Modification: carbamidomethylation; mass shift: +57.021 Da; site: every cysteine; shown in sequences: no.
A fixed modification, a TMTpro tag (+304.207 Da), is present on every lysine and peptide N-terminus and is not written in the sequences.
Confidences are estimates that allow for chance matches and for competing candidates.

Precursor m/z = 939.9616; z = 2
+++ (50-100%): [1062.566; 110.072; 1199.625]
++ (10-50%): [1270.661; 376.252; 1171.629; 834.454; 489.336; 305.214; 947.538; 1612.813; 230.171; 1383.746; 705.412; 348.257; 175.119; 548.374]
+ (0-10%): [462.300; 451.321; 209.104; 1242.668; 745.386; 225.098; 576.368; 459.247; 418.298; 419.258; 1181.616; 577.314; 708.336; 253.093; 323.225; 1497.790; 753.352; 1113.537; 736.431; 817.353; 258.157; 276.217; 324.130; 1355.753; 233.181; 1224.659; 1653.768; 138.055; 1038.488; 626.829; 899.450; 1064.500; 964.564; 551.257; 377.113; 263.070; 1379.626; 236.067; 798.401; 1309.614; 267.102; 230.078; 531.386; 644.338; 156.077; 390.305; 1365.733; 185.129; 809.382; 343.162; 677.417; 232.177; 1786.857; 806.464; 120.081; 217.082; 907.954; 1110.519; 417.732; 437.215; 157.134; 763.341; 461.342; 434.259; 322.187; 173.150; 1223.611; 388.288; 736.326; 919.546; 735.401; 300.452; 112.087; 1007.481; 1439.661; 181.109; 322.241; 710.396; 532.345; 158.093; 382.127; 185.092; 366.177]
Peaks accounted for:
267.10  y2 +M[+15.9949]T
382.13  y3 +D
817.35  y7
376.25  b1 +A
489.34  b2 +I
576.37  b3 +S
705.41  b4 +E
834.45  b5 +E
947.54  b6 +L
1062.57  b7 +D
1199.63  b8 +H
1270.66  b9 +A
1383.75  b10 +L
1497.79  b11 +N
1612.81  b12 +D
753.35  y7-CH4SO
1439.66  y13-CH4SO
1181.62  b8-H2O
626.83  b9-H2O²⁺
1365.73  b10-H2O
798.40  b12-NH3²⁺
348.26  a1
461.34  a2
548.37  a3
677.42  a4
806.46  a5
919.55  a6
1171.63  a8
1242.67  a9
1355.75  a10
907.95  parent-CH4SO²⁺
157.13  internal AL-CO
181.11  internal HA-CO
185.13  internal AL
209.10  internal HA
217.08  internal SE
225.10  internal DH-CO
230.08  internal ND
253.09  internal DH
263.07  internal DM[+15.9949]
322.19  internal HAL
324.13  internal DHA
343.16  internal LND
366.18  internal LDH
377.11  internal NDM[+15.9949]
437.22  internal LDHA
110.07  imm(H)
305.21  tag ion
Peptide call: AISEELDHALNDM[+15.9949]T
Chance of being right: 99%
Also possible: none close
Mods: oxidation on M13 | Formula: C72[13C]7H128N18[15N]2O30S | Monoisotopic mass: 1877.9001 Da | Error: +4.5 ppm | Share of listed intensity explained: 75% | Cleavages seen: 12 of 13 | Peptide ends: one end was not made by the enzyme | Order not shown by the fragments: M13-T14

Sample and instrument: The analysed material came from Homo sapiens. Protease: trypsin. Which instrument? Q Exactive HF-X. Fragment peaks have been charge-reduced to 1+ wherever their charge could be determined.